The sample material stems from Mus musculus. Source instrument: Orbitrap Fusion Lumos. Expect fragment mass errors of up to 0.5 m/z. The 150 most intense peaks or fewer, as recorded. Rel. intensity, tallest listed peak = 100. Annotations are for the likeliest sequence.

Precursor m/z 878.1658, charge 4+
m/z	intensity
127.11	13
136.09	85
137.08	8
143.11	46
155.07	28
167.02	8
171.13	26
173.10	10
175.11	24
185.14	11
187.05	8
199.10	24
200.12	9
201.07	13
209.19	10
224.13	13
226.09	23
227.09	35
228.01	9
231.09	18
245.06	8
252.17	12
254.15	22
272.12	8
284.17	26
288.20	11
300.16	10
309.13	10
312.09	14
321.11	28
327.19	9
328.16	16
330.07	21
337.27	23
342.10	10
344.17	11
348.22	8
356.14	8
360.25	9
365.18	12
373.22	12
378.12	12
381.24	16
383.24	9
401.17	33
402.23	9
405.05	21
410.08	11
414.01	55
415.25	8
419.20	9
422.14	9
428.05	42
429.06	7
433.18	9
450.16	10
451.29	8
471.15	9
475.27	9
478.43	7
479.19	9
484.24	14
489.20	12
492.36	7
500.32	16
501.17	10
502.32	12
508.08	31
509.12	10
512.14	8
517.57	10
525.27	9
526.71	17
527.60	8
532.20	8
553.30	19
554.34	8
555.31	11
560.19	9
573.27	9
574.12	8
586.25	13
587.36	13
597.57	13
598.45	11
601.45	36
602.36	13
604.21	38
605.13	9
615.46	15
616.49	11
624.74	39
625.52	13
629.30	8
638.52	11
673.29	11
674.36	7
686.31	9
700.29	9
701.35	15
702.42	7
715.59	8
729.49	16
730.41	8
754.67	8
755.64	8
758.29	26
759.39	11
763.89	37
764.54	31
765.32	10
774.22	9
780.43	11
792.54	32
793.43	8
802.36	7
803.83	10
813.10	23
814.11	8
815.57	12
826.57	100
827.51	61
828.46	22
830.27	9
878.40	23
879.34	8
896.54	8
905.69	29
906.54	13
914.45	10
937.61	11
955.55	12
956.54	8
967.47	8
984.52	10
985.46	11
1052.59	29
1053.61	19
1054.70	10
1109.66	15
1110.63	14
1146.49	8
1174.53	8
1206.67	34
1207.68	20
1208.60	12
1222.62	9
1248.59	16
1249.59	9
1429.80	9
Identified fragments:
y1 +R 175.11
y2 +L 288.20
y3 +L 401.17
y4 +V 500.32
y5 +T 601.45
y6 +Q 729.49
y7 +P 826.57
y7(2+) 414.01
y8 +E 955.55
y8(2+) 478.43
y9 +P 1052.59
y10 +G 1109.66
y11 +P 1206.67
y14(2+) +PGS[+79.9663] 764.54
b2 +GL 171.13
b3 +E 300.16
b6 +PGV 553.30
b7 +F 700.29
b9 +TL 914.45
b10 +A 985.46
y3-18 383.24
y14-98 1429.80
y14-98(2+) 715.59
y15-98(2+) 763.89
y16-98(2+) 792.54
b10-18 967.47
a2 143.11
a3 272.12
y3 isotope 402.23
b6 isotope 554.34
y5 isotope 602.36
y6 isotope 730.41
y7 isotope 827.51
y8 isotope 956.54
y9 isotope 1053.61
y10 isotope 1110.63
y11 isotope 1207.68
Call: GLEPGVFTLAEEDDEPEGPPGS[+79.9663]PGPEPQTVLLR
Match probability: 0.99
Modifications: phosphorylation on S22; Elemental formula: C151H234N37O57P; Monoisotopic mass: 3508.6287 Da; Explained intensity: 34%; Bond coverage: 18 of 32; Source protein: Anoctamin-8 (Ano8, Q6PB70); Protein positions: 644-676; Species: Mus musculus; Neutral mass: 3508.634 Da; Residues the ladder does not order: G1-L2, P4-V6, T8-L9, E11-P19, P20-S22